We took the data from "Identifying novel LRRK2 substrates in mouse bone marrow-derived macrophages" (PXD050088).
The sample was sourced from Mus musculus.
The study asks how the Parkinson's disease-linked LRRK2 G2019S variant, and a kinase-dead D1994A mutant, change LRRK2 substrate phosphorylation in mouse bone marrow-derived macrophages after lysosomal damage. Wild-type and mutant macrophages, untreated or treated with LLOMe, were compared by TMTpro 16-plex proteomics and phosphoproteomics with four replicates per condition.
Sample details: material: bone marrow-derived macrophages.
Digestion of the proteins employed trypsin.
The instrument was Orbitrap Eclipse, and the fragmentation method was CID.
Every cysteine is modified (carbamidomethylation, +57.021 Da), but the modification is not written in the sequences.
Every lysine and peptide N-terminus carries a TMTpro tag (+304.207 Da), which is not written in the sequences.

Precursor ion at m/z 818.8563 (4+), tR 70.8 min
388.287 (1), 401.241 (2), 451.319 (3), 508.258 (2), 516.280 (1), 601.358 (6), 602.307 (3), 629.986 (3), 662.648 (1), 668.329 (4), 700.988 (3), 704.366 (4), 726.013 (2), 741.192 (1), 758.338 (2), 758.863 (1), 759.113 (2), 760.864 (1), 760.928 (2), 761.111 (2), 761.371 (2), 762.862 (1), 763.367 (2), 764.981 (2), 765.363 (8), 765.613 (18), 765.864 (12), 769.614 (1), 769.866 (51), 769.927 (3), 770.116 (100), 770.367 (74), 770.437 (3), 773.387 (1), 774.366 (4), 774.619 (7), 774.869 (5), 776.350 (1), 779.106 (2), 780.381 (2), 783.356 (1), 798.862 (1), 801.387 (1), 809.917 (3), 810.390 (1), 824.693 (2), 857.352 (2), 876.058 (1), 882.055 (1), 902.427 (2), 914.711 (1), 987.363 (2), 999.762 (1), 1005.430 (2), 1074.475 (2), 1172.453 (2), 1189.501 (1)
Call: FHDS[+79.9663]EGDDT[+79.9663]EETEDYRQFRK
Estimated confidence: tentative, 45%
Lower-ranked matches: FHDS[+79.9663]EGDDTEET[+79.9663]EDYRQFRK, tentative, 40%
Positional isomers that this scan does not fully resolve.
Labelled peaks, taking the likeliest candidate: 601.358 (y6^2), 704.366 (b3), 602.307 (y11^3), 700.988 (y13^3), 451.319 (y1), 1074.475 (b7-98), 1172.453 (b7), 758.338 (y15^3), 401.241 (y6^3), 902.427 (b5-98), 987.363 (b14-98^2), 1189.501 (b8-98), 662.648 (y12^3), 516.280 (y9^3), 773.387 (b4-98)